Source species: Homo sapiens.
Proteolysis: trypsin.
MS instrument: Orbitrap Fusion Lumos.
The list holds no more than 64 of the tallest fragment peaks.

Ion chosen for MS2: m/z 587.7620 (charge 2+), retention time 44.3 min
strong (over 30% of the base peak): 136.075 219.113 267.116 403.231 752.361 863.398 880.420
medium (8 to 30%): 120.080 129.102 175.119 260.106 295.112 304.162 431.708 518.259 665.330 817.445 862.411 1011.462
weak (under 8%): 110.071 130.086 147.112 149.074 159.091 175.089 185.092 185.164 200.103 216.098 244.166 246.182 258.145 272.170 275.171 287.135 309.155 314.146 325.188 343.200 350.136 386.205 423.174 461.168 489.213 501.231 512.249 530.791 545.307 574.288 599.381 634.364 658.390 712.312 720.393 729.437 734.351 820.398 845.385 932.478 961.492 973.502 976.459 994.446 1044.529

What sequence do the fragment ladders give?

With a charge of 2+, the precursor at m/z 587.7620 amounts to 1173.509 Da as a neutral molecule.

y series, C-terminal residue first, counted from water plus a proton (19.018):
y1 175.119: +156.101 = R
y2 304.162: +129.043 = E
y3 403.231: +99.069 = V
y4 518.259: +115.028 = D
y5 665.330: +147.071 = F
y6 752.361: +87.031 = S
y7 880.420: +128.059 = Q
y8 1011.462: +131.042 = M
Final y -> MH+: 163.05 = Y

Reading from the N-terminal end, the b series starts at a proton (1.007):
b2 295.112: +294.105 = a gap, perhaps F + M(+15.99), or M + Y
b3 423.174: +128.062 = Q

So the match is YMQSFDVER, and its mass works out to 1173.512 Da.

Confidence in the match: high
Assignments:
880.420 y7+
752.361 y6+
267.116 a2+
863.398 y7-NH3+
136.075 immonium Y
403.231 y3+
175.119 y1+
665.330 y5+
1011.462 y8+
862.411 y7-H2O+
431.708 y7-H2O++
518.259 y4+
295.112 b2+
304.162 y2+
120.080 immonium F
260.106 int(MQ)
423.174 b3+
350.136 int(SFD)
734.351 y6-H2O+
287.135 y2-NH3+
501.231 y4-NH3+
216.098 int(QS)
386.205 y3-NH3+
994.446 y8-NH3+